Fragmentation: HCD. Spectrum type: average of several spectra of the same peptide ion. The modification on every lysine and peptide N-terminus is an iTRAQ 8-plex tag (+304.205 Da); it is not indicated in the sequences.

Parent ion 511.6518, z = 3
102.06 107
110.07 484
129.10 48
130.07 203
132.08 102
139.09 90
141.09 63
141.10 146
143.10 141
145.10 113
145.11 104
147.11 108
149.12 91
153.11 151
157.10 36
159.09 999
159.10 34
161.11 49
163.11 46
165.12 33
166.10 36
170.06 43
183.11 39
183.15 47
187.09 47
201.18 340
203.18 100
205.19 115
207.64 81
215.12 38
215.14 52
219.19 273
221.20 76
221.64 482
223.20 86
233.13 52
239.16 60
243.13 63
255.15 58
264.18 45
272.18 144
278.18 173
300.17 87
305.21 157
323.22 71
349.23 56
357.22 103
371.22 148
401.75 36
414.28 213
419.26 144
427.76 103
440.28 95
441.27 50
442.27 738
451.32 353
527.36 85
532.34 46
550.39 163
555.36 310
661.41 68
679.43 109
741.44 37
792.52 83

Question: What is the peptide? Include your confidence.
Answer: HLWLEVK
Estimated confidence: 99%

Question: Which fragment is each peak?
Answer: 159.09 Imm-W, 442.27 b1, 110.07 Imm-H, 221.64 b1(2+), 451.32 y1, 555.36 b2, 414.28 a1, 278.18 b2(2+), 550.39 y2, 305.21 intact tag, 371.22 b3(2+), 272.18 int LW-CO, 679.43 y3, 102.06 Imm-E, 427.76 b4(2+), 300.17 int LW, 527.36 a2, 792.52 y4, 243.13 int LE, 215.14 int LE-CO, 741.44 b3

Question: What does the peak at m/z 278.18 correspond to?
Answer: You are looking at b2(2+) at m/z 278.18, which corresponds to the first 2 residues (HL), charge 2+.

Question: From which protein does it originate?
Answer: Aspartate--tRNA ligase (aspS, P21889), residues 254 to 260.

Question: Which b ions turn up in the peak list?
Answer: b1, b2, b3 and b4.